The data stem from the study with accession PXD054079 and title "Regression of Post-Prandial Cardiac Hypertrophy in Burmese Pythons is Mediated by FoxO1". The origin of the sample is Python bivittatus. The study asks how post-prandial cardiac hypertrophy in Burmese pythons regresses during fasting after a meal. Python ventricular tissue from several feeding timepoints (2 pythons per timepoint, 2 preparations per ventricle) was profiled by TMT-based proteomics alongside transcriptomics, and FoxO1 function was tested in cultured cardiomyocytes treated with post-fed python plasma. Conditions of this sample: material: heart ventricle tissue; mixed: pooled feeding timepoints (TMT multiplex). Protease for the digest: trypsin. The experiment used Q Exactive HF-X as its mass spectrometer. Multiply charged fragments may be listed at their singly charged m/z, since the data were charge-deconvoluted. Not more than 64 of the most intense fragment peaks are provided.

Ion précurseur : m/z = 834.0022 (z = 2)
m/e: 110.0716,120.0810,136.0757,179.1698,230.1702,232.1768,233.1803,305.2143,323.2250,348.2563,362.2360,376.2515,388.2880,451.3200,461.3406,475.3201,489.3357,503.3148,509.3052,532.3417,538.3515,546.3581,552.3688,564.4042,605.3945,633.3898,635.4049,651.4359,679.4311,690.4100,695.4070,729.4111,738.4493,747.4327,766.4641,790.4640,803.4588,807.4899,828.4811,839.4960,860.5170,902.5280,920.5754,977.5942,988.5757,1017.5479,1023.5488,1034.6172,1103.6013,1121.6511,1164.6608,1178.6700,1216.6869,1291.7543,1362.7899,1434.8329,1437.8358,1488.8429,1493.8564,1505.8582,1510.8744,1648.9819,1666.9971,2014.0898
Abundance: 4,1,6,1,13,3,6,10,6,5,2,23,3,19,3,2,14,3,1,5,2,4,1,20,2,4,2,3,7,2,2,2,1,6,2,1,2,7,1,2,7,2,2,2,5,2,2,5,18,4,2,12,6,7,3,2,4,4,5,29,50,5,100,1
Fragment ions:
m/z 305.2143: tag ion
m/z 348.2563: a1
m/z 376.2515: b1
m/z 451.3200: y1
m/z 461.3406: a2
m/z 489.3357: b2
m/z 546.3581: b3
m/z 564.4042: y2
m/z 605.3945: a4
m/z 633.3898: b4
m/z 679.4311: y3
m/z 690.4100: b5
m/z 747.4327: b6
m/z 790.4640: y4-17
m/z 807.4899: y4
m/z 860.5170: b7
m/z 920.5754: y5
m/z 977.5942: y6
m/z 988.5757: b8
m/z 1034.6172: y7
m/z 1103.6013: b9
m/z 1121.6511: y8
m/z 1178.6700: y9
m/z 1216.6869: b10
m/z 1291.7543: y10
m/z 1666.9971: parent
Plausible peptides:
1. [+304.2071]-AIGSGGIQDLK[+304.2071] [near certain, 99%]
Modifications: a TMTpro tag on the N-terminus and a TMTpro tag on K11 | Calculated monoisotopic mass: 1665.9911 Da | Error: -0.7 ppm | Intensity explained: 61% | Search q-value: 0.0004 | Protein match: Exocyst complex component 5 (EXOC5, A0A9F5IA23) | Protein positions: 345-355 | Species: Python bivittatus | Measured neutral mass: 1665.990 Da | Order taken from the database: none